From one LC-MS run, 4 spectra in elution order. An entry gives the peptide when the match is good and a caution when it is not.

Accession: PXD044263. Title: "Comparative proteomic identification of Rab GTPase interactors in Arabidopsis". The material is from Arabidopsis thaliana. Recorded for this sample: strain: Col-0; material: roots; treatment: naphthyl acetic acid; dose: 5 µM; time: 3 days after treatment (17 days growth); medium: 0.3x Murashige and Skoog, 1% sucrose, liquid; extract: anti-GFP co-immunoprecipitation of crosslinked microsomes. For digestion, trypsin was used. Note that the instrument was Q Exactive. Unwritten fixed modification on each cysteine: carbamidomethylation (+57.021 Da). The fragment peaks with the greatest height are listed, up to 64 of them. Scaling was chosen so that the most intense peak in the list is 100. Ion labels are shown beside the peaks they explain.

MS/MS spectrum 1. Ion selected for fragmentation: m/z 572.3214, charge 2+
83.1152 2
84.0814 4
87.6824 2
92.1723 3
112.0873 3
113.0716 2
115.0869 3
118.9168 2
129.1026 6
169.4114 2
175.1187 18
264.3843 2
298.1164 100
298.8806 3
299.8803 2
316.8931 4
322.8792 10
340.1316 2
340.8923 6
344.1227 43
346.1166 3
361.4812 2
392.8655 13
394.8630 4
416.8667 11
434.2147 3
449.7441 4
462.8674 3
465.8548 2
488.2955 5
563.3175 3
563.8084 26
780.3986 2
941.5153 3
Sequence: no peptide assigned
Measured neutral mass: 1142.628 Da

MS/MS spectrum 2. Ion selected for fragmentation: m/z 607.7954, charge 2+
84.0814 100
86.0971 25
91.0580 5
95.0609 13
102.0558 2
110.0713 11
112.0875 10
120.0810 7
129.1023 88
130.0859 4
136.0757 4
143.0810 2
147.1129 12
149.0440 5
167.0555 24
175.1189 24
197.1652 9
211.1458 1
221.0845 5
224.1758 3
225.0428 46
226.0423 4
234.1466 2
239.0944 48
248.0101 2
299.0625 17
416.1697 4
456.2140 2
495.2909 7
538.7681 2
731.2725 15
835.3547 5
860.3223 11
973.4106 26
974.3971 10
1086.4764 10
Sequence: unassigned
Measured neutral mass: 1213.576 Da

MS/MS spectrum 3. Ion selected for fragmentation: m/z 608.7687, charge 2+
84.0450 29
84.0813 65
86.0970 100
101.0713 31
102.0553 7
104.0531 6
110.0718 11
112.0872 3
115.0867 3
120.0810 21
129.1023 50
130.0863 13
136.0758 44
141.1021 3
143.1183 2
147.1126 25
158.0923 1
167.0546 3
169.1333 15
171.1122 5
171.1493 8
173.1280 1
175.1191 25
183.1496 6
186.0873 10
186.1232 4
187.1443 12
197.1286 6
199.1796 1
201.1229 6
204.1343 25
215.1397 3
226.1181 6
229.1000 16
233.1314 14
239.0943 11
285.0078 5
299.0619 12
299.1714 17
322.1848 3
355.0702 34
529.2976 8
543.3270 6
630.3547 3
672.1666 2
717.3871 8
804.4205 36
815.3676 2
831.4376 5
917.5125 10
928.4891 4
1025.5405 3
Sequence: no confident match
Measured neutral mass: 1215.523 Da

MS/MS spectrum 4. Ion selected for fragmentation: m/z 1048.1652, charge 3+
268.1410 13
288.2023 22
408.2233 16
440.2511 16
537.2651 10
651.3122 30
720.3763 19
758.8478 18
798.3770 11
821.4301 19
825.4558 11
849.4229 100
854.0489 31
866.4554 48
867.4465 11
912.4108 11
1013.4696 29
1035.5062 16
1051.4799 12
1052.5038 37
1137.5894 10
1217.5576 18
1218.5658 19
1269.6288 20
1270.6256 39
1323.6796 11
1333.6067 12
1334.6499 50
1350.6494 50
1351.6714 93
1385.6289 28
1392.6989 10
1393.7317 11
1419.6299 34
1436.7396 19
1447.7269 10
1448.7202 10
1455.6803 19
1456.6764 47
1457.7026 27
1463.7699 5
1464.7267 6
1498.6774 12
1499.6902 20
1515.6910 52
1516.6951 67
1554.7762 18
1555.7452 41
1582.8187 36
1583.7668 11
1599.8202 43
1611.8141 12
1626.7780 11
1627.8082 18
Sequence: not identified
Measured neutral mass: 3141.474 Da